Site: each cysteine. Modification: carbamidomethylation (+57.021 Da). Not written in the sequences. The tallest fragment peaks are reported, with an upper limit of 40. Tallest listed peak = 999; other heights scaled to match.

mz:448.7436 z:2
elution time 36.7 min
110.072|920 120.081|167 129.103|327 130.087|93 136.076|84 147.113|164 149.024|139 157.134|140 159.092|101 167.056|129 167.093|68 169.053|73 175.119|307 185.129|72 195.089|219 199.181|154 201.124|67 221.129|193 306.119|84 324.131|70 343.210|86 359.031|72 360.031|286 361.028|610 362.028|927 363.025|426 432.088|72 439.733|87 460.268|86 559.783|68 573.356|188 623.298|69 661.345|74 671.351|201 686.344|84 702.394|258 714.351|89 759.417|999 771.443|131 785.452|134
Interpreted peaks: 175.119 -> y1; 460.268 -> y3; 573.356 -> y4; 702.394 -> y5; 759.417 -> y6; 195.089 -> b2; 324.131 -> b3; 623.298 -> b5; 306.119 -> b3-H2O; 167.093 -> a2; 439.733 -> precursor-H2O++; 110.072 -> imm H; 159.092 -> imm W
Shortlist:
  HGELWVR	very strong
Matched intensity: 41%
Bonds covered: 6 of 6
From protein: Caspase-5 (CASP5, P51878)
Protein positions: 320-326
Species: Homo sapiens
Precursor neutral mass: 895.473 Da

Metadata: In terms of species, the sample is from Homo sapiens. The protein sample was treated with trypsin for digestion. The fragments were produced by HCD.